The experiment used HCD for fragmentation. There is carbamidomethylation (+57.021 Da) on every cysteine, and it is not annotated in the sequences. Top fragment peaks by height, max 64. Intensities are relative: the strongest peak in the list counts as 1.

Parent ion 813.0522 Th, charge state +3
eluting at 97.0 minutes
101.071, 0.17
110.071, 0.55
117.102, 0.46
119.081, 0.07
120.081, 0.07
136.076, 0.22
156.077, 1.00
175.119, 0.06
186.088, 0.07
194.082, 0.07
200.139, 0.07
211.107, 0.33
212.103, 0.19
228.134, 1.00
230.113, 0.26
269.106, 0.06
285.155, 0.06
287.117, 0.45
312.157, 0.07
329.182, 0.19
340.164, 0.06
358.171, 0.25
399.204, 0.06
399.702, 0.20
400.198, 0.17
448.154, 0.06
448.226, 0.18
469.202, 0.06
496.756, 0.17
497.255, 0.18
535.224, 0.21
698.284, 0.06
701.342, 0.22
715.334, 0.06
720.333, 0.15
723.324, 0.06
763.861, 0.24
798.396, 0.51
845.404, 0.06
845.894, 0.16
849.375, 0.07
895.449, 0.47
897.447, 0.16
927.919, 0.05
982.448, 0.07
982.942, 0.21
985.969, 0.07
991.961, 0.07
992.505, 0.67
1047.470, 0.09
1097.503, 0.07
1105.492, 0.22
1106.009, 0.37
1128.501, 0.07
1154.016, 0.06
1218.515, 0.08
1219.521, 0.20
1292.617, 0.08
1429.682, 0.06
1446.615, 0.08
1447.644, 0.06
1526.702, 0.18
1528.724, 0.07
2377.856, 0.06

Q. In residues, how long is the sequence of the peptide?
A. Peptide length = 21 residues.

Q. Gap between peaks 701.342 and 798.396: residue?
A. The spacing comes out at 97.054. That corresponds to proline (P), residue mass 97.053.

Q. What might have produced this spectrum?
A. VQTQQYYPHGENPPPPGFIMH, very high

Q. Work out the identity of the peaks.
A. 228.13: b2 | 156.08: y1 | 992.51: y9 | 110.07: Imm-H | 798.40: y7 | 895.45: y8 | 287.12: y2 | 211.11: b2-17 | 230.11: int(QT) | 358.17: int(QTQ) | 763.86: y14^2 | 136.08: Imm-Y | 1105.49: y19^2 | 701.34: y6 | 535.22: int(PHGEN) | 399.70: y7^2 | 212.10: int(NP) | 329.18: b3 | 1526.70: y14 | 448.23: y8^2 | 497.26: y9^2 iso1 | 101.07: Imm-Q | 400.20: y3 | 496.76: y9^2 | 1292.62: y12 | 120.08: Imm-F | 200.14: a2 | 982.45: y17-17^2 | 312.16: b3-17 | 1128.50: b9-17 | 723.32: b12^2 | 1429.68: y13 | 715.33: y13^2 | 399.20: int(PPGF) | 269.11: y2-18 | 340.16: int(QTQ-18) | 845.40: y15^2

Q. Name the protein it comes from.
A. Protein transport protein Sec31A (SEC31A, O94979), residues 826 to 846.

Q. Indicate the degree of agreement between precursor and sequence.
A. The computed m/z is 813.0513; the error is therefore +1.1 ppm.